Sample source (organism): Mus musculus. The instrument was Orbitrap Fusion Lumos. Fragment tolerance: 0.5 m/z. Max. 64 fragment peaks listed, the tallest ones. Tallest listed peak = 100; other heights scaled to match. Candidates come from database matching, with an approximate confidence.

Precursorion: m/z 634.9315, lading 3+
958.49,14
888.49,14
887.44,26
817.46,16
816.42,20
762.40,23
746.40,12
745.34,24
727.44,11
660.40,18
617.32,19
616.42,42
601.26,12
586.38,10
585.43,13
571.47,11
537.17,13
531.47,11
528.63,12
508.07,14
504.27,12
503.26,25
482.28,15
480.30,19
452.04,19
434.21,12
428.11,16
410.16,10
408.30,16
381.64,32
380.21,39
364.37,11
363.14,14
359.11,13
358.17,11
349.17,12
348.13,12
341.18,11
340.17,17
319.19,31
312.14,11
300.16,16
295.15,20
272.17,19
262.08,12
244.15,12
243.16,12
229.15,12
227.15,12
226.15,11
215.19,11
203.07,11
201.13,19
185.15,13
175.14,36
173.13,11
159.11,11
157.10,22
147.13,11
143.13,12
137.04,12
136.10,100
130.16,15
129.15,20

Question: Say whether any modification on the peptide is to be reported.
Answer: Yes, phosphorylation on S14.

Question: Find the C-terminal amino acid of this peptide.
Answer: Residue: arginine (R).

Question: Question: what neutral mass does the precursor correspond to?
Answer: 1901.773 Da, which is the difference m/z − 1.00728 multiplied by 3.

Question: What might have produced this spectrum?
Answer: {"DSSSLEPMAAAELS[Phospho]DSGR": "98%"}

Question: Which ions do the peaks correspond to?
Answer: 616.42 y6-H3PO4, 175.14 y1, 319.19 y3, 887.44 y9-H3PO4, 503.26 y5-H3PO4, 745.34 y7-H3PO4, 157.10 y1-H2O, 816.42 y8-H3PO4, 272.17 b3-H2O, 617.32 y6-H3PO4 iso1, 888.49 y9-H3PO4 iso1, 958.49 y10-H3PO4, 185.15 b2-H2O, 601.26 y5 or b6-H2O, 528.63 y10^2+, 746.40 y7-H3PO4 iso1, 434.21 y4, 262.08 a3, 203.07 b2

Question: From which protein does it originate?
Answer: (E3-independent) E2 ubiquitin-conjugating enzyme UBE2O (Ube2o, Q6ZPJ3), residues 1162 to 1179.

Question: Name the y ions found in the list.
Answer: y1, y3, y4 and y10.

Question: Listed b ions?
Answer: b2.

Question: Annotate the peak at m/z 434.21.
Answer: The ion y4 gives the peak at m/z 434.21; it corresponds to the last 4 residues (DSGR), charge 1+.